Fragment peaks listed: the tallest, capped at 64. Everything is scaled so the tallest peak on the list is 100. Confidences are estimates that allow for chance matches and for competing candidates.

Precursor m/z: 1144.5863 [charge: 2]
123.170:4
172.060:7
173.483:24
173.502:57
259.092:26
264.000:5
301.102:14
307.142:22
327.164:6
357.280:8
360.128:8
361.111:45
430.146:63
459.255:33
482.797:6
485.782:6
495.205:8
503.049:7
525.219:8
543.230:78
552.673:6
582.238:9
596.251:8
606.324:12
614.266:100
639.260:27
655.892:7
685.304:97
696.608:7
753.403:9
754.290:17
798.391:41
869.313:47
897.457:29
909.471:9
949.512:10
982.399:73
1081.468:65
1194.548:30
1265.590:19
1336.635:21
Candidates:
- VIGIDLGTTYC(cam)SVGVFFPGTGK - 60%
- none of these - 40%
Neutral mass: 2287.158 Da
Fragment ions:
459.255,y5
606.324,y6
753.403,y7
909.471,y9

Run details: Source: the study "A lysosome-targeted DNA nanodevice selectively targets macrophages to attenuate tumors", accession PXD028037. The sample material stems from Mus musculus. Digest: trypsin. Acquisition details: instrument Orbitrap Fusion Lumos, fragmentation HCD.